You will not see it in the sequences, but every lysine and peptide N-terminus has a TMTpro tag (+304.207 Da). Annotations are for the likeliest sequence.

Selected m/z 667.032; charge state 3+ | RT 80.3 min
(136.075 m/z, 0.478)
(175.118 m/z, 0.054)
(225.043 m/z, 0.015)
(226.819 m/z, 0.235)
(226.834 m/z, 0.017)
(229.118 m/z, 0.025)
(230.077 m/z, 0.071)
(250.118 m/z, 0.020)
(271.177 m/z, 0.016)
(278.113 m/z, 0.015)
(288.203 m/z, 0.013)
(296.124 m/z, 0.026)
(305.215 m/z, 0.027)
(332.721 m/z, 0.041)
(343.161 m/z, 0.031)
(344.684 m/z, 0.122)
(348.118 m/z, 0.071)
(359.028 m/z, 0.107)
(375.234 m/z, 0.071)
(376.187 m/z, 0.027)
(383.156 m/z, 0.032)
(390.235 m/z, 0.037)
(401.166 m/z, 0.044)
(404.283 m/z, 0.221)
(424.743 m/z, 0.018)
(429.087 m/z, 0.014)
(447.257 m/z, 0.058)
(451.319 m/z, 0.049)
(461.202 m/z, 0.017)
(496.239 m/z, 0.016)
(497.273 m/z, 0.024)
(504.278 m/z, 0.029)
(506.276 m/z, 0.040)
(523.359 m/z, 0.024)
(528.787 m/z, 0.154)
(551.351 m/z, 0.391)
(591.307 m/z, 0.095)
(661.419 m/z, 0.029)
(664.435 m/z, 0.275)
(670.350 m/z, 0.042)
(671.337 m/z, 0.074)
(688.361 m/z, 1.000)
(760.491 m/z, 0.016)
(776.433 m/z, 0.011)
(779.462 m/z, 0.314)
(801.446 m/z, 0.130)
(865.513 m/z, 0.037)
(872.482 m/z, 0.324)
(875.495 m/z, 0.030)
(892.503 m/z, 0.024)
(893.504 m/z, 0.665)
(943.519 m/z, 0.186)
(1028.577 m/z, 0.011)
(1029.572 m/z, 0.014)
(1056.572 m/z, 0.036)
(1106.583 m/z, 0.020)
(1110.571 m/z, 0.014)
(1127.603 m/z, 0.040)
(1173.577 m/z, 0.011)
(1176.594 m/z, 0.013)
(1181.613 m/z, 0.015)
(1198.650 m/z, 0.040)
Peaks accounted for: imm Y (136.075), y1 (175.118), ID internal (229.118), DN internal (230.077), NY-CO internal (250.118), y2-NH3 (271.177), NY internal (278.113), y2 (288.203), cleaved tag (305.215), IDN internal (343.161), y6++ (344.684), y3 (375.234), FID internal (376.187), PSES internal (401.166), b1 (404.283), y4 (504.278), a2 (523.359), b2 (551.351), y5 (591.307), b3 (664.435), y6-H2O (670.350), y6-NH3 (671.337), y6 (688.361), b4 (779.462), y7 (801.446), a5 (865.513), y8 (872.482), b5-H2O (875.495), b5 (893.504), y9 (943.519), a6 (1028.577), a6 M+1 (1029.572), b6 (1056.572), y10 (1106.583), b7-NH3 (1110.571), b7 (1127.603), b8-NH3 (1181.613), b8 (1198.650)
Top candidate: VFIDNYAAIPSESIR
Reliability: 99%
Theoretical neutral mass: 1998.0747 Da; Cleavages seen: 14 of 14; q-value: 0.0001; Precursor neutral mass: 1998.074 Da

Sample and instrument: The proteins underwent trypsin digestion. The instrument used was Orbitrap Fusion Lumos.